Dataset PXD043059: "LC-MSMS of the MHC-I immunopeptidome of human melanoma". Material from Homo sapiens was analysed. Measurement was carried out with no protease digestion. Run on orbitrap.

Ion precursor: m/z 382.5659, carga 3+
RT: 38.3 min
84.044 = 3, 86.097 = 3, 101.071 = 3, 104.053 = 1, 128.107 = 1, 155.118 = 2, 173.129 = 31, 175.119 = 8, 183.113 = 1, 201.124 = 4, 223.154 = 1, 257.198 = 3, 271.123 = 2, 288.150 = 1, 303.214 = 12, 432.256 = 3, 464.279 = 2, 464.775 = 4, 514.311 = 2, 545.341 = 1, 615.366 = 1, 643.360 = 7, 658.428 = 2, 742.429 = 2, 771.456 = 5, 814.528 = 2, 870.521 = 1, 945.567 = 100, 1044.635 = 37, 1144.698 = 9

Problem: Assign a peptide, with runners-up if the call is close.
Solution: TVMRLIEKR - 0.99

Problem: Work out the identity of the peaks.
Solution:
y1: 175.119
y2: 303.214
y3: 432.256
y4: 545.341
y5: 658.428
y6: 814.528
y7: 945.567
y8: 1044.635
b2: 201.124
y7-H2O^2: 464.279
y7-NH3^2: 464.775
y8-NH3^2: 514.311
b2-H2O: 183.113
a2: 173.129
int MR: 288.150
immonium E-H2O: 84.044
immonium L/I: 86.097
immonium M: 104.053

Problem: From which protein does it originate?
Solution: Golgi SNAP receptor complex member 2 (GOSR2, O14653), residues 177 to 185.